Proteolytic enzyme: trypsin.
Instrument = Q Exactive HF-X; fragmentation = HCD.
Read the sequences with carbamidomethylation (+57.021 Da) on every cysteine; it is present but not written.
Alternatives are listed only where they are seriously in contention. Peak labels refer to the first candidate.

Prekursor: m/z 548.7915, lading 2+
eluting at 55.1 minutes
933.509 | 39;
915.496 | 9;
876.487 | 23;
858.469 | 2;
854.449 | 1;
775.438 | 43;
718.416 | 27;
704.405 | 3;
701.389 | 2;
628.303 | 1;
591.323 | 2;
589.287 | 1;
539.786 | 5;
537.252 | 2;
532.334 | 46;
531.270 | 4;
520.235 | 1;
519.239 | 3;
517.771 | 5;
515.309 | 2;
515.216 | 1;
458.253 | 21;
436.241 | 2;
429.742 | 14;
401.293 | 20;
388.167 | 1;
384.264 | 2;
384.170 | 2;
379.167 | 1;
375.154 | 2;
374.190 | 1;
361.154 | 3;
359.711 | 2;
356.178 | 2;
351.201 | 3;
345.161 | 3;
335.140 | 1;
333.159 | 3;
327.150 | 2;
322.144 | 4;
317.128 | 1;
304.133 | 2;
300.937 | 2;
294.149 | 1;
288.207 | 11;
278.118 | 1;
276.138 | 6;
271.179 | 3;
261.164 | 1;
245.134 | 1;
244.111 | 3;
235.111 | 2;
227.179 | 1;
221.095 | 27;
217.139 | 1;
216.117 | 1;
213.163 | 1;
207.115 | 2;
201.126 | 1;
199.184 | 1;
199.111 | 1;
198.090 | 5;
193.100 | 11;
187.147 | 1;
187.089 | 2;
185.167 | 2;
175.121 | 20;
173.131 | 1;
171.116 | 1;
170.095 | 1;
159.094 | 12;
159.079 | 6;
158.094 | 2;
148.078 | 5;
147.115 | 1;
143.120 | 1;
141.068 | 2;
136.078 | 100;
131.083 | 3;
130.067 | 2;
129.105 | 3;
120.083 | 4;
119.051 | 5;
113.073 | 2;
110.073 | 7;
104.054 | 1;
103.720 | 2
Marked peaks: 175.12 y1, 288.21 y2, 401.29 y3, 532.33 y4, 718.42 y5, 359.71 y5²⁺, 775.44 y6, 876.49 y7, 933.51 y8, 221.10 b2, 322.14 b3, 379.17 b4, 158.09 y1-NH3, 271.18 y2-NH3, 384.26 y3-NH3, 515.31 y4-NH3, 701.39 y5-NH3, 351.20 y5-NH3²⁺, 858.47 y7-H2O, 429.74 y7-H2O²⁺, 915.50 y8-H2O, 458.25 y8-H2O²⁺, 304.13 b3-H2O, 361.15 b4-H2O, 193.10 a2, 294.15 a3, 539.79 prec-H2O²⁺, 131.08 int. GT-CO, 141.07 int. GT-H2O, 159.08 int. GT, 199.18 int. LL-CO, 216.12 int. GW-CO, 217.14 int. ML-CO, 227.18 int. LL, 244.11 int. GW, 245.13 int. ML, 327.15 int. TGW-H2O, 345.16 int. TGW, 375.15 int. GWM, 104.05 imm(M), 136.08 imm(Y), 159.09 imm(W)
Proposed peptides:
- YGTGWMLLR (prob. 99%)
Modified residues: none
Calculated mass: 1095.5535 Da
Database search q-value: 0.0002
From protein: Phosphomannomutase/phosphoglucomutase (RAK27_15555, A0AAW9K5Q0)
Position in protein: 461-469
Neutral mass: 1095.568 Da